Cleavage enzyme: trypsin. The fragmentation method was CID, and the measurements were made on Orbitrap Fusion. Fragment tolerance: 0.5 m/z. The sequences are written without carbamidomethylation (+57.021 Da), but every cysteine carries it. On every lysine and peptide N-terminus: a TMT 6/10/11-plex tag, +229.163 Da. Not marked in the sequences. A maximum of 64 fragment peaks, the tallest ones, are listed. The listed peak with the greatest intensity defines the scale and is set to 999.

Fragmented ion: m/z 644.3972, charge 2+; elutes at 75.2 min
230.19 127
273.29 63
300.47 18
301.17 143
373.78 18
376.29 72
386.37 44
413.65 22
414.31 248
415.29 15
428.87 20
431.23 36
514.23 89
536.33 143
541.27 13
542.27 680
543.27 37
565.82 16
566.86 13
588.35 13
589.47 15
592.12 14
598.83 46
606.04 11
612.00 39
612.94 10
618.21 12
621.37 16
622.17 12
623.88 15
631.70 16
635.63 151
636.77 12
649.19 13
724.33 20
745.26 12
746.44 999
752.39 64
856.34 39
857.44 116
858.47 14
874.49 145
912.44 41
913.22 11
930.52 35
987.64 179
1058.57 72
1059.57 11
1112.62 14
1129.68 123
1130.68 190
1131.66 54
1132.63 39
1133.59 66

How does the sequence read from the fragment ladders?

The precursor ion (m/z 644.3972, charge 2+) has a neutral mass of 1286.780 Da.

Reading the y ions from the C-terminus, with water plus a proton (19.018) as the start:
y1 376.29: +357.27 = K(+229.16)
y2 536.33: +160.04 = C(+57.02)
y4 746.44: +210.11 = maybe L/I + P; order not shown
y5 874.49: +128.05 = Q
y6 987.64: +113.15 = L/I
Spacing between the final y ion and MH+: 300.15 = A with the terminal +229.16

Series: b; read from: N-terminus; start: a proton (1.007):
b1 301.17: +300.16 = A with the terminal +229.16
b2 414.31: +113.14 = L/I
b3 542.27: +127.96 = Q
b5 752.39: +210.12 = maybe L/I + P; order not shown
b6 912.44: +160.05 = C(+57.02)
Last b -> MH+ - H2O (whole peptide): 357.34 = K(+229.16)

The steps fix ALQ[210.12 Da]CK, where a mass stands for residues that they leave open. L is written for L/I.

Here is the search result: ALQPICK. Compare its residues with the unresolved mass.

The gap of 210.12 is PI, calculated 210.137.
Its calculated mass is 1286.779 Da, and the precursor gives 1286.780.

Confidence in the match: confident, 99%
Peaks accounted for: a1 273.29, b1 301.17, y1 376.29, a2 386.37, b2 414.31, b2+i 415.29, a3 514.23, y2 536.33, b3 542.27, b3+i 543.27, prec-H2O(2+) 635.63, y4 746.44, b5 752.39, y5-NH3 857.44, y5-NH3+i 858.47, y5 874.49, b6 912.44, y6 987.64